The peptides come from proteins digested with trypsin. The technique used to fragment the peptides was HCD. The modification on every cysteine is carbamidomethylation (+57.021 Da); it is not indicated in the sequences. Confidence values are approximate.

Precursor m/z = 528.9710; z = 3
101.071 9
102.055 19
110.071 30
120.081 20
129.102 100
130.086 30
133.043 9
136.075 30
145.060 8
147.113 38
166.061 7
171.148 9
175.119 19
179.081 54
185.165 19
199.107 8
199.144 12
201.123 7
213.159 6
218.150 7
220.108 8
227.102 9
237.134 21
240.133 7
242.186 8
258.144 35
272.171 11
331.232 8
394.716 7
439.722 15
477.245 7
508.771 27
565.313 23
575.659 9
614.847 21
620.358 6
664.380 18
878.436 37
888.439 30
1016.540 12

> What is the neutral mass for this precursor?
1583.891 Da, i.e. (m/z − 1.00728) × 3.

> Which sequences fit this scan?
SGLVVLKGQEAQVEK, probability 0.99

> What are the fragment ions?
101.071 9 immonium Q
102.055 19 immonium E
110.071 30 ?
120.081 20 ?
129.102 100 y1-H2O+
130.086 30 y1-NH3+
133.043 9 ?
136.075 30 ?
145.060 8 b2+
147.113 38 y1+
166.061 7 ?
171.148 9 ?
175.119 19 ?
179.081 54 ?
185.165 19 ?
199.107 8 ?
199.144 12 ?
201.123 7 ?
213.159 6 ?
218.150 7 ?
220.108 8 ?
227.102 9 ?
237.134 21 ?
240.133 7 b3-H2O+
242.186 8 ?
258.144 35 b3+
272.171 11 ?
331.232 8 ?
394.716 7 ?
439.722 15 ?
477.245 7 ?
508.771 27 y9++
565.313 23 y10++
575.659 9 ?
614.847 21 y11++
620.358 6 ?
664.380 18 y12++
878.436 37 ?
888.439 30 y8+
1016.540 12 y9+